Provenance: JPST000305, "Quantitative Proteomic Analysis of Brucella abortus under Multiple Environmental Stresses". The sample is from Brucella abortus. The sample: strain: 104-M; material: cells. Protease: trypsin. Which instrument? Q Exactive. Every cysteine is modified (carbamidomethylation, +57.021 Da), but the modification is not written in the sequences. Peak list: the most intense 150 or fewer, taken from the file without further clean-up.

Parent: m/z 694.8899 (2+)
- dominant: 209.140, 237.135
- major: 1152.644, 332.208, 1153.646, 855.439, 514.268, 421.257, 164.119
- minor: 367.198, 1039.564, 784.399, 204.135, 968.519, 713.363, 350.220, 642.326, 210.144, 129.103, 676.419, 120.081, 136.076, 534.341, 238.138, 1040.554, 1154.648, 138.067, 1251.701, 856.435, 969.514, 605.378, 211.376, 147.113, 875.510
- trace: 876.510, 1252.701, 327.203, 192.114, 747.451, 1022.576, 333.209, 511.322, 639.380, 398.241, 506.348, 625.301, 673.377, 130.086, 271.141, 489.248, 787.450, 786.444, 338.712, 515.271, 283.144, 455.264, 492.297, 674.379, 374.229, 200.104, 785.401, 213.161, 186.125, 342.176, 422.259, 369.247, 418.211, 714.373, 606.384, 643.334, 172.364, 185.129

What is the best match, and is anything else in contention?
HVLAIAAAQFYGK
Reliability: 99%
Not ruled out: -

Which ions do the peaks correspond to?
120.08 [immonium F], 129.10 [y1-H2O], 130.09 [y1-NH3], 136.08 [immonium Y], 147.11 [y1], 185.13 [int(LA)], 186.13 [y2-H2O], 200.10 [int(AQ)], 204.14 [y2], 209.14 [a2], 210.14 [a2 iso1], 213.16 [int(VL)], 237.14 [b2], 238.14 [b2 iso1], 271.14 [int(AAQ)], 327.20 [int(AIAA)], 332.21 [b3-H2O], 333.21 [b3-H2O iso1], 338.71 [b7^2+], 342.18 [int(AAAQ)], 350.22 [b3], 367.20 [y3], 369.25 [int(LAIA)], 374.23 [b8^2+], 418.21 [int(AAQF)], 421.26 [b4], 422.26 [b4 iso1], 506.35 [a5], 514.27 [y4], 515.27 [y4 iso1], 534.34 [b5], 605.38 [b6], 606.38 [b6 iso1], 625.30 [y5-NH3], 642.33 [y5], 643.33 [y5 iso1], 676.42 [b7], 713.36 [y6], 714.37 [y6 iso1], 747.45 [b8], 784.40 [y7], 785.40 [y7 iso1], 855.44 [y8], 856.44 [y8 iso1], 875.51 [b9], 876.51 [b9 iso1], 968.52 [y9], 969.51 [y9 iso1], 1022.58 [b10], 1039.56 [y10], 1152.64 [y11], 1153.65 [y11 iso1], 1154.65 [y11 iso2], 1251.70 [y12], 1252.70 [y12 iso1]

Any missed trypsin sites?
The peptide contains none.

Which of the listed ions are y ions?
y1, y2, y3, y4, y5, y6, y7, y8, y9, y10, y11 and y12.